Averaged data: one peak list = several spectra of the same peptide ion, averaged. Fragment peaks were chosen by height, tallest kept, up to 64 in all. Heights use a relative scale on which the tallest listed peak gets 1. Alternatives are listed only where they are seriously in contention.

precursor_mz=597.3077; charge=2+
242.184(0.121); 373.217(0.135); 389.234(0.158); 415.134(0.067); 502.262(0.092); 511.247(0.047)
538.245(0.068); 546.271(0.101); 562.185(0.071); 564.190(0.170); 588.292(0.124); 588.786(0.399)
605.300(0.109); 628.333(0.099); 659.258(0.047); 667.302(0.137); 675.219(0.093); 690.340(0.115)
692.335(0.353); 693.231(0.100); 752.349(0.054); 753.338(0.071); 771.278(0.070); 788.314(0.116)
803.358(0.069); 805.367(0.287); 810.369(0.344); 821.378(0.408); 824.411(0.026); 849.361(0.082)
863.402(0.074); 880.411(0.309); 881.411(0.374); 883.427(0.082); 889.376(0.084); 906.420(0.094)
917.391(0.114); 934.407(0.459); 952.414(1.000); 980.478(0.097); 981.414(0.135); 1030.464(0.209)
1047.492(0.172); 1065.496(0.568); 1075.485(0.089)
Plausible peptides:
1. KLMESTDEIK, 99%
Modified residues: none | Molecular formula: C50H88N12O19S | Monoisotopic mass: 1192.6009 Da | Residues the ladder does not order: none
Peak annotations:
242.184(0.121) b2; 373.217(0.135) b3; 389.234(0.158) y3; 415.134(0.067) unknown; 502.262(0.092) b4; 511.247(0.047) unknown
538.245(0.068) unknown; 546.271(0.101) unknown; 562.185(0.071) unknown; 564.190(0.170) unknown; 588.292(0.124) parent-H2O++; 588.786(0.399) parent-NH3++
605.300(0.109) y5; 628.333(0.099) unknown; 659.258(0.047) unknown; 667.302(0.137) unknown; 675.219(0.093) unknown; 690.340(0.115) b6
692.335(0.353) y6; 693.231(0.100) unknown; 752.349(0.054) unknown; 753.338(0.071) unknown; 771.278(0.070) unknown; 788.314(0.116) unknown
803.358(0.069) y7-H2O; 805.367(0.287) b7; 810.369(0.344) unknown; 821.378(0.408) y7; 824.411(0.026) unknown; 849.361(0.082) unknown
863.402(0.074) unknown; 880.411(0.309) unknown; 881.411(0.374) unknown; 883.427(0.082) unknown; 889.376(0.084) unknown; 906.420(0.094) a8
917.391(0.114) b8-NH3; 934.407(0.459) b8; 952.414(1.000) y8; 980.478(0.097) unknown; 981.414(0.135) unknown; 1030.464(0.209) b9-NH3
1047.492(0.172) b9; 1065.496(0.568) y9; 1075.485(0.089) unknown

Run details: Origin (species): Zea mays. Fragmentation mode: CID.